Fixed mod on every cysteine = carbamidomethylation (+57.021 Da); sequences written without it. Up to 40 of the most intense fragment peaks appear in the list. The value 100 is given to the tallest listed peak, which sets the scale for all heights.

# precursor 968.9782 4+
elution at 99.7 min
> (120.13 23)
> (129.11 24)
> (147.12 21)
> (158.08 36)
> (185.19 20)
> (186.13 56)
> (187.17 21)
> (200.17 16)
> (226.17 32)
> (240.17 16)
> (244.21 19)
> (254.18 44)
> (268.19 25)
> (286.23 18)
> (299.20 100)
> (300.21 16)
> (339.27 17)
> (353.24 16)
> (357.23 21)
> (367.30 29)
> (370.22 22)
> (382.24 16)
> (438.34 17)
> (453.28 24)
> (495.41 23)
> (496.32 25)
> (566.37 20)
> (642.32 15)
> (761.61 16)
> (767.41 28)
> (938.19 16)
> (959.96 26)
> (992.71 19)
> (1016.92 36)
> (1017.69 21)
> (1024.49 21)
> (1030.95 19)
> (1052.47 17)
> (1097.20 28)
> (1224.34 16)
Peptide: NALATLAQDQEASLGDNKPADDLLNLEGLDRDMAFK (prob. 90%)
Modified residues: none | Elemental formula: C164H266N46O60S | Calculated mass: 3871.8898 Da | Bonds covered: 12 of 35 | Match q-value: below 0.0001 | Measured neutral mass: 3871.884 Da | Residues the ladder does not order: N1-A2, T5-L6, A7-Q8, Q10-K18, P19-L23, L24-E27, G28-D30, R31-D32, M33-F35
Peaks accounted for: 147.12 [y1]; 496.32 [y4]; 767.41 [y6]; 1052.47 [y9]; 761.61 [y13++]; 1016.92 [y18++]; 992.71 [y27+++]; 1030.95 [y28+++]; 1097.20 [y30+++]; 186.13 [b2]; 299.20 [b3]; 370.22 [b4]; 129.11 [y1-H2O]; 353.24 [b4-NH3]; 453.28 [b5-H2O]; 566.37 [b6-H2O]; 158.08 [a2]; 1224.34 [y22++ or b24-H2O++]; 120.13 [immonium F]

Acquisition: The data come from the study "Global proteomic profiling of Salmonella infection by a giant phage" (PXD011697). organism=Salmonella phage SPN3US. Sample conditions: material: cells; medium: M9CA medium with glucose. The peptides come from proteins digested with trypsin. Spectra from Orbitrap Fusion Lumos. Fragment masses are of low resolution, good to about 0.5 m/z.